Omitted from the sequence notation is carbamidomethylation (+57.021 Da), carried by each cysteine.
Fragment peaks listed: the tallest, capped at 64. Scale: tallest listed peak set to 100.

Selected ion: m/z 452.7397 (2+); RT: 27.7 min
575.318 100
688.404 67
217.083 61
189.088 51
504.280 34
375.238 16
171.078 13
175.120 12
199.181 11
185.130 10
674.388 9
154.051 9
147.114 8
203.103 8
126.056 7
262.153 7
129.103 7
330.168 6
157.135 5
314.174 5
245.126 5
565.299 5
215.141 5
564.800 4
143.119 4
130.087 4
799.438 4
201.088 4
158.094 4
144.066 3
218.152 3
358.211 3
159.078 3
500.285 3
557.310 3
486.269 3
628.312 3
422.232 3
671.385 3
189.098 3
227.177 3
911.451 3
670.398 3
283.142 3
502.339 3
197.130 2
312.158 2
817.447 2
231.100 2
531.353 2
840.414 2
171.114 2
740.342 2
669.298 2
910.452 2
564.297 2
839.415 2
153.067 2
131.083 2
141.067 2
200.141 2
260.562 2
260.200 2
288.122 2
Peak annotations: 175.120 y1 +R, 262.153 y2 +S, 375.238 y3 +L, 504.280 y4 +E, 575.318 y5 +A, 688.404 y6 +I, 817.447 y7 +E, 217.083 b2 +SE, 330.168 b3 +I, 158.094 y1-NH3, 245.126 y2-NH3, 358.211 y3-NH3, 486.269 y4-H2O, 557.310 y5-H2O, 670.398 y6-H2O, 799.438 y7-H2O, 312.158 b3-H2O, 189.088 a2, 157.135 internal-IA-CO, 185.130 internal-IA, 201.088 internal-AE, 314.174 internal-EIA
Peptide call: SEIAELSR, probability 99%
Modified residues: none | Calculated monoisotopic mass: 903.4662 Da | Precursor mass error: -1.5 ppm | Backbone bonds with an ion: 7 of 7 | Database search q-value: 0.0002 | Observed mass: 903.465 Da | Order not fixed by the main ion series: none

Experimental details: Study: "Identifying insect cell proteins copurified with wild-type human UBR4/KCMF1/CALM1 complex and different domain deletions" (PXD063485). The sample was sourced from Trichoplusia ni. Experimental condition: strain: High Five cells; material: purified recombinant human UBR4/KCMF1/CALM1 complex with copurified insect proteins; extract: HisTrap affinity and size-exclusion purification. Proteolysis: trypsin. Instrument and fragmentation method: Orbitrap Exploris 480, HCD.